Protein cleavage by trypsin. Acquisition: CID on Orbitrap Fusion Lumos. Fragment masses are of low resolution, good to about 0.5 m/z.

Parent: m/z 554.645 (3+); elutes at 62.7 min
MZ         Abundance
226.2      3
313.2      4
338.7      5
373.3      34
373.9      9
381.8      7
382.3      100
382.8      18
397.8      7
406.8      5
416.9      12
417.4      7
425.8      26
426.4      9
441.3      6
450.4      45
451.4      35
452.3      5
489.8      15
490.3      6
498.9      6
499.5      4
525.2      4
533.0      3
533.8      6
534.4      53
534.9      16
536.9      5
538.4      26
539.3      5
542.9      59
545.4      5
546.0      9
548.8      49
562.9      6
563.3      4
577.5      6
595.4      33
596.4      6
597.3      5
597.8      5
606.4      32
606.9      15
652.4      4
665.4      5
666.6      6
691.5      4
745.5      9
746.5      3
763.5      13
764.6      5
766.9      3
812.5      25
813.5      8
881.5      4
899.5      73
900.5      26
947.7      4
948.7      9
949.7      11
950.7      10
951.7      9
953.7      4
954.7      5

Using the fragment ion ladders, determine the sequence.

The precursor ion (m/z 554.645, charge 3+) has a neutral mass of 1660.913 Da.

y series, read from the C-terminus, starting from water plus a proton (19.018):
y1 451.4: +432.4 = K(+304.21)
y2 538.4: +87.0 = S
y3 595.4: +57.0 = G
y4 666.6: +71.2 = A
y5 763.5: +96.9 = P
From the final y ion to the whole peptide (MH+): 898.4 = residues left unassigned

Reading from the N-terminal end, the b series starts at a proton (1.007):
b 665.4: +664.4 = residues left unassigned
b 812.5: +147.1 = F
b 899.5: +87.0 = S

These singly charged ions give only part of the sequence: [664.4]FSPAGSK(tmtpro).

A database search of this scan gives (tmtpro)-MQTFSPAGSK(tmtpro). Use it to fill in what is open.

(tmtpro)-MQT accounts for the 664.4 gap (calc. 664.354).
The peptide's calculated mass is 1660.910 Da.

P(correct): 0.99
Peak assignments:
mz,ion
226.2,y1²⁺
382.3,y5²⁺
416.9,y6-H2O²⁺
425.8,y6²⁺
450.4,b5²⁺
451.4,y1
452.3,y1 M+1
489.8,b6-H2O²⁺
498.9,b6²⁺
534.4,b7²⁺
538.4,y2
539.3,y2 M+1
548.8,parent-H2O³⁺
562.9,b8²⁺
577.5,y3-H2O
595.4,y3
596.4,y3 M+1
606.4,b9²⁺
665.4,b3
666.6,y4
745.5,y5-H2O
763.5,y5
764.6,y5 M+1
812.5,b4
813.5,b4 M+1
881.5,b5-H2O
899.5,b5
900.5,b5 M+1